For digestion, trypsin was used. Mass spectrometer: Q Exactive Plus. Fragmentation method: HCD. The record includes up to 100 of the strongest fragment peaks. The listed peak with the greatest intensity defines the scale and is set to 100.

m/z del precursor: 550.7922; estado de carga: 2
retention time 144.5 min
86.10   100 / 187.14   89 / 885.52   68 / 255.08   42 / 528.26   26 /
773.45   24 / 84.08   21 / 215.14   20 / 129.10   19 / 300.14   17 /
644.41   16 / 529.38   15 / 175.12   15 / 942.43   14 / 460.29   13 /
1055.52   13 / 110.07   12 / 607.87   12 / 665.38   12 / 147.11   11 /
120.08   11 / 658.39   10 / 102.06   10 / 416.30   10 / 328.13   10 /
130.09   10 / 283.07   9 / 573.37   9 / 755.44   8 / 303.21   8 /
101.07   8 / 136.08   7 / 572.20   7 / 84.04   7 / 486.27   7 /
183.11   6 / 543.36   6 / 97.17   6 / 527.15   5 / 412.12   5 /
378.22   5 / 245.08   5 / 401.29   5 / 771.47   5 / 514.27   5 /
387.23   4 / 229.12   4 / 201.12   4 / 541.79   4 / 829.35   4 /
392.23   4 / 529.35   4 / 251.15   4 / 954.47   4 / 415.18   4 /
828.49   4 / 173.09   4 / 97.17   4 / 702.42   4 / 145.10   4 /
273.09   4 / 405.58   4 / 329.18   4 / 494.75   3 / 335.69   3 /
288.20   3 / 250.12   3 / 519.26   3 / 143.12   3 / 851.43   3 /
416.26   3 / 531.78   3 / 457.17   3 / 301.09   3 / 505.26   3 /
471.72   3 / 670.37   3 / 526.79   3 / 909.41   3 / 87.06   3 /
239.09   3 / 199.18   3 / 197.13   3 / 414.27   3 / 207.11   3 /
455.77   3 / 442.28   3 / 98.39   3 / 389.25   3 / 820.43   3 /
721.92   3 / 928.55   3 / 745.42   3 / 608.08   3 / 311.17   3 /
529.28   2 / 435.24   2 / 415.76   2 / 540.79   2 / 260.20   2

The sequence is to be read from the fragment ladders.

Given a precursor m/z of 550.7922 and a charge of 2+, the neutral mass equals 1099.570 Da.

y ladder from the C-terminus, baseline water + proton = 19.018:
y1 147.11: +128.09 = K
y2 303.21: +156.10 = R
y3 416.30: +113.09 = L/I
y4 529.38: +113.08 = L/I
y5 644.41: +115.03 = D
y6 773.45: +129.04 = E
Between the last y ion and the whole peptide (MH+): 327.13 = perhaps C(+125.05) + V (order unknown)

In the b series, reading runs from the N-terminus and begins at a proton (1.007):
b2 328.13: +327.12 = perhaps C(+125.05) + V (order unknown)
b3 457.17: +129.04 = E
b4 572.20: +115.03 = D
b? 954.47: +382.27 = a stretch of undetermined residues
Spacing between the final b ion and MH+ minus water: 128.10 = K

What the steps support is [327.12]EDLLRK; they leave the rest open. Any L could be I.

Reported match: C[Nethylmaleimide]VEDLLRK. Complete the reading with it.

327.12: C[Nethylmaleimide]V, 327.125 by calculation
The whole peptide comes to 1099.570 Da, against 1099.570 measured.

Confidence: 99%
Assignments: E-H2O immonium (84.04) | K-NH3 immonium (84.08) | L/I immonium (86.10) | E immonium (102.06) | y1-H2O (129.10) | y1-NH3 (130.09) | y1 (147.11) | a2 (300.14) | y2 (303.21) | b2 (328.13) | y6-H2O++ (378.22) | y6++ (387.23) | y3 (416.30) | b3 (457.17) | y4 (529.38) | prec-H2O++ (541.79) | b4 (572.20) | y5 (644.41) | y6-H2O (755.44) | y6 (773.45) | b7 (954.47)
Likely interfering peptide: TLGGLEIQLR, charge 2, m/z 550.33; its peaks: y1 (175.12) | b2 (215.14) | y2 (288.20) | b4 (329.18) | y3 (416.26) | y4 (529.35) | y5 (658.39) | y6 (771.47) | y7 (828.49) | y8 (885.52)